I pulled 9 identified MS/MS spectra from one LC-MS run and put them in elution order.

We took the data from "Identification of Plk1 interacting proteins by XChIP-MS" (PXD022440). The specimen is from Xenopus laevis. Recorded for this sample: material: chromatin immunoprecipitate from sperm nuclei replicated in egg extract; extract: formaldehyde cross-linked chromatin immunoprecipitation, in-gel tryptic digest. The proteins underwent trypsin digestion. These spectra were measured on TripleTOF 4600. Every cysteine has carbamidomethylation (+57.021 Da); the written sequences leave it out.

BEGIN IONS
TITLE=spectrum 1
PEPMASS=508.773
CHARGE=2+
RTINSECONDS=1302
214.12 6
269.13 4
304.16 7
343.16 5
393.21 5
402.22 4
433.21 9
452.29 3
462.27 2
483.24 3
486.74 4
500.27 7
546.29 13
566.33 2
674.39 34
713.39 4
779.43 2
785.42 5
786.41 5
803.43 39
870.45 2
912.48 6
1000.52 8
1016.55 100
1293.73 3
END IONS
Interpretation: NVEKLEER
Reliability: 0.99
Theoretical neutral mass: 1015.5298 Da
Matched intensity: 51%
Bonds covered: 5 of 7
Neutral mass: 1015.531 Da
Fragment annotation: 304.16 -> y2, 433.21 -> y3, 546.29 -> y4, 674.39 -> y5, 803.43 -> y6, 402.22 -> y6^2, 214.12 -> b2, 343.16 -> b3, 713.39 -> b6, 785.42 -> y6-H2O, 786.41 -> y6-NH3, 393.21 -> y6-H2O^2, 566.33 -> b5-H2O, 500.27 -> precursor-NH3^2

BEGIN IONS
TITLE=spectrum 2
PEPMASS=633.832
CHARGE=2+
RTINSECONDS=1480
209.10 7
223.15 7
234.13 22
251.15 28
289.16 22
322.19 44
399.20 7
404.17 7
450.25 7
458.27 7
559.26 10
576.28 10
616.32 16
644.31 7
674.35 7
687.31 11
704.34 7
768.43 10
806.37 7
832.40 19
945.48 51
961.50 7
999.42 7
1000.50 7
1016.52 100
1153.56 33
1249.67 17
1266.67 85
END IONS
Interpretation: LHALQQTADNR
Reliability: 0.99
Theoretical neutral mass: 1265.6476 Da
Matched intensity: 77%
Bonds covered: 7 of 10
Neutral mass: 1265.649 Da
Fragment annotation: 289.16 -> y2, 576.28 -> y5, 704.34 -> y6, 832.40 -> y7, 945.48 -> y8, 1016.52 -> y9, 1153.56 -> y10, 251.15 -> b2, 322.19 -> b3, 559.26 -> y5-NH3, 687.31 -> y6-NH3, 223.15 -> a2, 1266.67 -> precursor, 450.25 -> int. HALQ

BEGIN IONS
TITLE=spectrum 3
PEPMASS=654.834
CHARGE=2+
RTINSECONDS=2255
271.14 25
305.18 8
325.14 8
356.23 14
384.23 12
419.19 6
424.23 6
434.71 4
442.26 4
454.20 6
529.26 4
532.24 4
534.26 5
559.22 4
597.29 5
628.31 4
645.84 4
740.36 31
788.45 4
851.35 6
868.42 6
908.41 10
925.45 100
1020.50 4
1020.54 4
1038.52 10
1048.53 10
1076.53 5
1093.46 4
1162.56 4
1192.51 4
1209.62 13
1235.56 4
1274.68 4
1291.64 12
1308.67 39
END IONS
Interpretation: VGNLGQSNYAASK
Reliability: 0.99
Theoretical neutral mass: 1307.6470 Da
Matched intensity: 58%
Bonds covered: 6 of 12
Protein match: (3R)-3-hydroxyacyl-CoA dehydrogenase (XELAEV_18042414mg, A0A974C408)
Protein positions: 155-167
Neutral mass: 1307.653 Da
Fragment annotation: 305.18 -> y3, 740.36 -> y7, 868.42 -> y8, 434.71 -> y8^2, 925.45 -> y9, 1038.52 -> y10, 271.14 -> b3, 384.23 -> b4, 1162.56 -> b12, 908.41 -> y9-NH3, 1020.50 -> y10-H2O, 356.23 -> a4, 645.84 -> precursor-H2O^2

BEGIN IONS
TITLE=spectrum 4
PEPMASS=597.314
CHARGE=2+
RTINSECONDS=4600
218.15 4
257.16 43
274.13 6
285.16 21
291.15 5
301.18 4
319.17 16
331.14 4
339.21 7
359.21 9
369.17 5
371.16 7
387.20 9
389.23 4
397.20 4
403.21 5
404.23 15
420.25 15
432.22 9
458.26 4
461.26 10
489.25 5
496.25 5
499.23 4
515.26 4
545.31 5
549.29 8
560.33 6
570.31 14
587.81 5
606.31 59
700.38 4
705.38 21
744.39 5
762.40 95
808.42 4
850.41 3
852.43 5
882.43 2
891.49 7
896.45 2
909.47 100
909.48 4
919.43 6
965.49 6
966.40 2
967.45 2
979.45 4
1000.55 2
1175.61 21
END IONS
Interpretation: GGGLFGVGETTAK
Reliability: 0.99
Theoretical neutral mass: 1192.6088 Da
Matched intensity: 70%
Bonds covered: 7 of 12
Neutral mass: 1192.613 Da
Fragment annotation: 218.15 -> y2, 420.25 -> y4, 549.29 -> y5, 606.31 -> y6, 705.38 -> y7, 762.40 -> y8, 909.47 -> y9, 285.16 -> b4, 432.22 -> b5, 489.25 -> b6, 301.18 -> y3-H2O, 744.39 -> y8-H2O, 570.31 -> b7-H2O, 257.16 -> a4, 404.23 -> a5, 461.26 -> a6

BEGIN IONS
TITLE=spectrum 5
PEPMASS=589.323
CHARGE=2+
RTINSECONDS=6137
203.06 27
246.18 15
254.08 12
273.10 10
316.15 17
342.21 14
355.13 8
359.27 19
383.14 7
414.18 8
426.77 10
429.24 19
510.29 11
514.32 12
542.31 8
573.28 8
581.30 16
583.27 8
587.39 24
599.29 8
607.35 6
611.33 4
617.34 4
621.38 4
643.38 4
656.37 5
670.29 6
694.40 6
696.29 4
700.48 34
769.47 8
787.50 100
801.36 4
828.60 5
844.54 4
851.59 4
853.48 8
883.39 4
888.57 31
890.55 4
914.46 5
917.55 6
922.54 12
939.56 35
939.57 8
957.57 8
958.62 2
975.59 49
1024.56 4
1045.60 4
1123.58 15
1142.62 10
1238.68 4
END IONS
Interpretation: DSSTSLDLIVK
Reliability: 0.90
Theoretical neutral mass: 1176.6238 Da
Matched intensity: 28%
Bonds covered: 4 of 10
Protein match: MGC64562 protein (mtch2.L, Q9I905)
Protein positions: 108-118
Neutral mass: 1176.631 Da
Fragment annotation: 246.18 -> y2, 359.27 -> y3, 787.50 -> y7, 203.06 -> b2, 769.47 -> y7-H2O, 957.57 -> y9-H2O, 801.36 -> b8-H2O, 914.46 -> b9-H2O

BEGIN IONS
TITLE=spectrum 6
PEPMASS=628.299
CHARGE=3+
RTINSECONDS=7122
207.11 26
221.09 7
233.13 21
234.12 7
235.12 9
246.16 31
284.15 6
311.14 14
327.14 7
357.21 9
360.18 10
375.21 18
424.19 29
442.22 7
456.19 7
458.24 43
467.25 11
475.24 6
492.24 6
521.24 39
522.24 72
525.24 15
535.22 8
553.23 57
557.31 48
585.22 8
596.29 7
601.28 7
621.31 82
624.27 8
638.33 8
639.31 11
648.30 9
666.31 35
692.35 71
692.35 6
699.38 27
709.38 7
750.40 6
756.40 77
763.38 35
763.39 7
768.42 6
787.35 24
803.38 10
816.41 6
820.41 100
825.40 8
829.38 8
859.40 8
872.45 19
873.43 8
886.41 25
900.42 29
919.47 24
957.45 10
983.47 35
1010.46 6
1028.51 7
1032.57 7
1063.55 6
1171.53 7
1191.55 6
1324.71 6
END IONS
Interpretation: YAPYYELYGAAVM(ox)EAR
Reliability: 0.99
Theoretical neutral mass: 1881.8607 Da
Matched intensity: 60%
Bonds covered: 9 of 15
Neutral mass: 1881.875 Da
Fragment annotation: 246.16 -> y2, 375.21 -> y3, 522.24 -> y4, 621.31 -> y5, 692.35 -> y6, 763.38 -> y7, 820.41 -> y8, 983.47 -> y9, 492.24 -> y9^2, 787.35 -> b6, 900.42 -> b7, 1191.55 -> b10, 458.24 -> y4-CH4SO, 557.31 -> y5-CH4SO, 699.38 -> y7-CH4SO, 756.40 -> y8-CH4SO, 803.38 -> y8-NH3, 919.47 -> y9-CH4SO, 207.11 -> a2, 327.14 -> int. YY, 829.38 -> int. PYYELY

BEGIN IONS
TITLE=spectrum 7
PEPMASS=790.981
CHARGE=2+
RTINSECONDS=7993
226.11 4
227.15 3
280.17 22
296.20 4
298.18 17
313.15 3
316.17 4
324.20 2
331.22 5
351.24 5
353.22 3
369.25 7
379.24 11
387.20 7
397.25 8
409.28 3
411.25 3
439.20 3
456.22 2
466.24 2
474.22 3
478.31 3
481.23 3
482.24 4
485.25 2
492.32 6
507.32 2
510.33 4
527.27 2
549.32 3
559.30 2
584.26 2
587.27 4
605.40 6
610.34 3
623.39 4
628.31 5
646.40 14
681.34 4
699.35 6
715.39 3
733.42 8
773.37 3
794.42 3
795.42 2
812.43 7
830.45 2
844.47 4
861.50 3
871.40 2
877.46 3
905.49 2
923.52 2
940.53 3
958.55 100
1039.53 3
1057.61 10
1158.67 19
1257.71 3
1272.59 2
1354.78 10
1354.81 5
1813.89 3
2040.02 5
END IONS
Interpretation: LLPVTVPQSPAFALK
Reliability: 0.99
Theoretical neutral mass: 1579.9338 Da
Matched intensity: 59%
Bonds covered: 9 of 14
Neutral mass: 1579.947 Da
Fragment annotation: 478.31 -> y4, 646.40 -> y6, 733.42 -> y7, 861.50 -> y8, 958.55 -> y9, 1057.61 -> y10, 1158.67 -> y11, 1257.71 -> y12, 1354.78 -> y13, 844.47 -> y8-NH3, 940.53 -> y9-H2O, 605.40 -> b6-H2O, 280.17 -> int. PVT-H2O, 298.18 -> int. PVT, 313.15 -> int. PQS, 316.17 -> int. PAF, 397.25 -> int. PVTV, 628.31 -> int. PQSPAF

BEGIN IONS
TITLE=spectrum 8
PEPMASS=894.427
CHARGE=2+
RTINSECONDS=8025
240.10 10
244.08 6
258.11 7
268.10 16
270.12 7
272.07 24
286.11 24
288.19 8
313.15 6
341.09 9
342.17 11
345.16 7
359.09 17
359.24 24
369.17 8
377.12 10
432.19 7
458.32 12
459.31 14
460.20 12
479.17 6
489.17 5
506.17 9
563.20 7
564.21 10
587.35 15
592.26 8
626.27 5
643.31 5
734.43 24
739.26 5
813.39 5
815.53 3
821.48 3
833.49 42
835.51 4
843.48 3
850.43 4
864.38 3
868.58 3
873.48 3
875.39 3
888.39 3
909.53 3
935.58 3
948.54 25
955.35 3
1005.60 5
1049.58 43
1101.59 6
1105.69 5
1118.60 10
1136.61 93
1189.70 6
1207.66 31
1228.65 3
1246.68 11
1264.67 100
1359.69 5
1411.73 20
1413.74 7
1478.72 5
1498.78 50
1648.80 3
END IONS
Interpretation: ECSFGASTDVFEVALR
Reliability: 0.99
Theoretical neutral mass: 1786.8196 Da
Matched intensity: 64%
Bonds covered: 12 of 15
Neutral mass: 1786.839 Da
Fragment annotation: 359.24 -> y3, 458.32 -> y4, 587.35 -> y5, 734.43 -> y6, 833.49 -> y7, 948.54 -> y8, 1049.58 -> y9, 1136.61 -> y10, 1207.66 -> y11, 1264.67 -> y12, 1411.73 -> y13, 1498.78 -> y14, 377.12 -> b3, 739.26 -> b7, 955.35 -> b9, 1118.60 -> y10-H2O, 272.07 -> b2-H2O, 506.17 -> b4-H2O, 563.20 -> b5-H2O

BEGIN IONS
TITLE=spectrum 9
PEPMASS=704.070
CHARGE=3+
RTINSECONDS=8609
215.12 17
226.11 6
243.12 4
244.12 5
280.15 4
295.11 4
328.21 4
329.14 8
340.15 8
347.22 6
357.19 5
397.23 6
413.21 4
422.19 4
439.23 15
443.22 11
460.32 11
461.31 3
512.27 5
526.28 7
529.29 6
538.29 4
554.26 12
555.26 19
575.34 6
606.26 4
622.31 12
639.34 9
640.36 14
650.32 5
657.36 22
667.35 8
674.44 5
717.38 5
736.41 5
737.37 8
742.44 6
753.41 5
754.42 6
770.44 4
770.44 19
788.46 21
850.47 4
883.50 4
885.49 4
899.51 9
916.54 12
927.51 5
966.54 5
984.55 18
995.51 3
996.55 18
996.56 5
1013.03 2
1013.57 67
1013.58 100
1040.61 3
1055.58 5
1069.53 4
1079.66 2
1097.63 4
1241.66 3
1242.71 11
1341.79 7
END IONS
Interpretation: TILSNQIVDIPQNVDISLK
Reliability: 0.90
Theoretical neutral mass: 2109.1681 Da
Matched intensity: 37%
Bonds covered: 9 of 18
Neutral mass: 2109.188 Da
Fragment annotation: 460.32 -> y4, 575.34 -> y5, 788.46 -> y7, 1013.57 -> y9, 1241.66 -> y11, 529.29 -> b5, 657.36 -> b6, 770.44 -> b7, 984.55 -> b9, 1097.63 -> b10, 996.55 -> y9-NH3, 996.56 -> y18-NH3^2, 512.27 -> b5-NH3, 639.34 -> b6-H2O, 753.41 -> b7-NH3, 966.54 -> b9-H2O, 554.26 -> int. PQNVD